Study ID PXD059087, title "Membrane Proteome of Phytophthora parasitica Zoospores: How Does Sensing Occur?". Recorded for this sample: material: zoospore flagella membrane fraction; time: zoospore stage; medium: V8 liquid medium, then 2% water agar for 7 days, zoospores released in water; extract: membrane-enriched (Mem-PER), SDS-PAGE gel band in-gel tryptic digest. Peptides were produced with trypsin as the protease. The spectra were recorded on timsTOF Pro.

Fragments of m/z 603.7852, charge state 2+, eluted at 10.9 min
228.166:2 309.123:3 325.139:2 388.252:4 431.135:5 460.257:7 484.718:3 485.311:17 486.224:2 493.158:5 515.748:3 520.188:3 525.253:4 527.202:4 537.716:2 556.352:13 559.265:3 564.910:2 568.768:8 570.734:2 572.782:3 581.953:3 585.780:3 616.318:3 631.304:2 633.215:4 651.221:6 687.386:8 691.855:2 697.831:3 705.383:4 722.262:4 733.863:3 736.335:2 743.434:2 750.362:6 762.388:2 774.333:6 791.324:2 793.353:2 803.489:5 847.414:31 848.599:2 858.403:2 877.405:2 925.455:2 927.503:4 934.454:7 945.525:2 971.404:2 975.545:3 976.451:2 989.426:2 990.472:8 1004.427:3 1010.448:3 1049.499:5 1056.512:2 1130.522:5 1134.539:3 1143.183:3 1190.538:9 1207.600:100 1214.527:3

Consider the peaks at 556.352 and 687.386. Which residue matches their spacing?
The separation is 131.034, consistent with methionine (M) at residue mass 131.040.

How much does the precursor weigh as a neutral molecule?
Neutral mass: 1205.556 Da; formula: (m/z − 1.00728) × 2.

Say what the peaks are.
388.252 y3
485.311 y4
515.748 y10-H2O^2
520.188 b6
556.352 y5
559.265 y11-H2O^2
633.215 b7-H2O
651.221 b7
687.386 y6
722.262 b8
847.414 y7
934.454 y8

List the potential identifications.
ASGGSC(+57.02)MAPLQK - secure, 99%